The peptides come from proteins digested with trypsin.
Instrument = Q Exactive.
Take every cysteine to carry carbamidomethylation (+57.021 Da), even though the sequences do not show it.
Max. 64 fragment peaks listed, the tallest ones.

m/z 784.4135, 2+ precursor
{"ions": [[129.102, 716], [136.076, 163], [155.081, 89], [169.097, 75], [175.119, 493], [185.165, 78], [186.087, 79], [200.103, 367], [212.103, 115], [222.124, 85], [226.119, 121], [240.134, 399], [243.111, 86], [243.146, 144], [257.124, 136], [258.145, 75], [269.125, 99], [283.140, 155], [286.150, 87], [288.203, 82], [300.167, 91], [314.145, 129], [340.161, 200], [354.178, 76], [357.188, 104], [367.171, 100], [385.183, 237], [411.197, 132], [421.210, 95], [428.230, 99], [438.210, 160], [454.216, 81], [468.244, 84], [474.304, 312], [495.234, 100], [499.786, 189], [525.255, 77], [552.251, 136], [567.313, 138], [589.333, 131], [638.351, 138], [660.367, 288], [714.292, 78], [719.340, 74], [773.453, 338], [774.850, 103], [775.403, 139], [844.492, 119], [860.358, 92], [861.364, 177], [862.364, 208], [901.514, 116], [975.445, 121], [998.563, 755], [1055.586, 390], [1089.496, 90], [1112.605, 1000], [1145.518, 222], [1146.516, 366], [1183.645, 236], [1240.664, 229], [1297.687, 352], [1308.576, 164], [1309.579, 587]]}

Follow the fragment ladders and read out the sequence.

The precursor is at m/z 784.4135, its charge is 2+, and its neutral mass is 1566.812 Da.

Reading the y ions from the C-terminus, with water plus a proton (19.018) as the start:
y1 175.119: +156.101 = R
y2 288.203: +113.084 = L/I
y4 474.304: +186.101 = a gap (could be S + V, in either order)
y5 589.333: +115.029 = D
y6 660.367: +71.034 = A
y7 773.453: +113.086 = L/I
y8 844.492: +71.039 = A
y9 901.514: +57.022 = G
y10 998.563: +97.049 = P
y11 1055.586: +57.023 = G
y12 1112.605: +57.019 = G
y13 1183.645: +71.040 = A
y14 1240.664: +57.019 = G
y15 1297.687: +57.023 = G
Beyond the last y ion, up to the whole peptide (MH+): 270.13 = a gap (could be N + R, in either order)

In the b series, reading runs from the N-terminus and begins at a proton (1.007):
b ion 200.103: +199.096 = a gap (could be A + Q, in either order)
b ion 385.183: +185.080 = a gap (could be A + N, or G + Q, in either order)

The complement of y 1297.687 lies 71.04 from b 200.103: A

Sequence with mass gaps: [199.096 Da]AGGAGGPGALAD[186.101 Da]LR. Each L may be isoleucine.

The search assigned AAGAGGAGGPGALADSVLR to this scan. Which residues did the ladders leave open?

Gap 199.096 -> AAG (199.096)
Gap 186.101 -> SV (186.100)
Total: 1566.811 Da calculated, 1566.812 Da from the precursor.

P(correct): 99%
Labelled peaks: 175.119 -> y1; 288.203 -> y2; 474.304 -> y4; 589.333 -> y5; 660.367 -> y6; 773.453 -> y7; 844.492 -> y8; 901.514 -> y9; 998.563 -> y10; 499.786 -> y10++; 1055.586 -> y11; 1112.605 -> y12; 1183.645 -> y13; 1240.664 -> y14; 1297.687 -> y15; 200.103 -> b3; 385.183 -> b6; 367.171 -> b6-H2O; 438.210 -> b7-H2O; 495.234 -> b8-H2O; 552.251 -> b9-H2O; 357.188 -> a6; 775.403 -> precursor-H2O++; 155.081 -> GP internal; 186.087 -> GAG internal; 212.103 -> GGP internal; 226.119 -> PGA internal; 243.111 -> GAGG internal; 257.124 -> AGAG internal; 269.125 -> GGPG internal; 283.140 -> AGGP internal